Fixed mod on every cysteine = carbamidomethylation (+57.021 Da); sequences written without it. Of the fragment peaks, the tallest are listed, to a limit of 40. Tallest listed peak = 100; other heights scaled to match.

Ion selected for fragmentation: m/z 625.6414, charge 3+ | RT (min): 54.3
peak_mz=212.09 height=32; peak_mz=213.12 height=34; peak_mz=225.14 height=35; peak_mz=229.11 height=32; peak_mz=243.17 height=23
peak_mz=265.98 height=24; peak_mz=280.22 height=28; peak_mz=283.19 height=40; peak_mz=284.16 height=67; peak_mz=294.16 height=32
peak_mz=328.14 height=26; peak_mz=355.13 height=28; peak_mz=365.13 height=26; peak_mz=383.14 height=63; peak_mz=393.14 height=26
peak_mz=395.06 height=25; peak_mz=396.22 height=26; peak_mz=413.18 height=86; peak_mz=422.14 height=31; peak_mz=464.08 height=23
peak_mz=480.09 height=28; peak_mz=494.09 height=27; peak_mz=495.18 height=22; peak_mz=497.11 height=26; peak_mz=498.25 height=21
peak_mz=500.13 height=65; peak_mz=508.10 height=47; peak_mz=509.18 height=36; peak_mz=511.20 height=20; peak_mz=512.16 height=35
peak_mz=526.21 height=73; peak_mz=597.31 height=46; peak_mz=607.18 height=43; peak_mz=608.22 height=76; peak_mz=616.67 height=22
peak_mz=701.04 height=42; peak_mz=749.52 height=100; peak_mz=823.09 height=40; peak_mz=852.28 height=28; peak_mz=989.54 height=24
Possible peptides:
- ETFPNALLHWEDFGAK, 0.90
Mods: none | Formula: C88H123N21O25 | Calculated monoisotopic mass: 1873.8999 Da | Bond coverage: 7 of 15 | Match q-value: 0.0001 | Protein's organism: Bacillus subtilis
Annotation:
peak_mz=212.09 height=32 annotation=?; peak_mz=213.12 height=34 annotation=b2-18; peak_mz=225.14 height=35 annotation=?; peak_mz=229.11 height=32 annotation=?; peak_mz=243.17 height=23 annotation=?
peak_mz=265.98 height=24 annotation=?; peak_mz=280.22 height=28 annotation=?; peak_mz=283.19 height=40 annotation=?; peak_mz=284.16 height=67 annotation=?; peak_mz=294.16 height=32 annotation=?
peak_mz=328.14 height=26 annotation=?; peak_mz=355.13 height=28 annotation=?; peak_mz=365.13 height=26 annotation=?; peak_mz=383.14 height=63 annotation=?; peak_mz=393.14 height=26 annotation=?
peak_mz=395.06 height=25 annotation=?; peak_mz=396.22 height=26 annotation=?; peak_mz=413.18 height=86 annotation=?; peak_mz=422.14 height=31 annotation=y4; peak_mz=464.08 height=23 annotation=?
peak_mz=480.09 height=28 annotation=?; peak_mz=494.09 height=27 annotation=?; peak_mz=495.18 height=22 annotation=?; peak_mz=497.11 height=26 annotation=?; peak_mz=498.25 height=21 annotation=?
peak_mz=500.13 height=65 annotation=y13(3+); peak_mz=508.10 height=47 annotation=?; peak_mz=509.18 height=36 annotation=?; peak_mz=511.20 height=20 annotation=?; peak_mz=512.16 height=35 annotation=b9(2+)
peak_mz=526.21 height=73 annotation=?; peak_mz=597.31 height=46 annotation=?; peak_mz=607.18 height=43 annotation=?; peak_mz=608.22 height=76 annotation=y10(2+); peak_mz=616.67 height=22 annotation=?
peak_mz=701.04 height=42 annotation=y12(2+); peak_mz=749.52 height=100 annotation=y13(2+); peak_mz=823.09 height=40 annotation=y14(2+); peak_mz=852.28 height=28 annotation=y7; peak_mz=989.54 height=24 annotation=y8

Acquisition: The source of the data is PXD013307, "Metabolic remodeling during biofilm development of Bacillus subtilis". The sample comes from Bacillus subtilis subsp. subtilis NCIB 3610 = ATCC 6051 = DSM 10. Sample details: strain: NCIB 3610; material: pellicle biofilm cells; time: 32 h. The digest was prepared with trypsin. Dissociation method: HCD. Fragment m/z values are accurate only to about 0.5.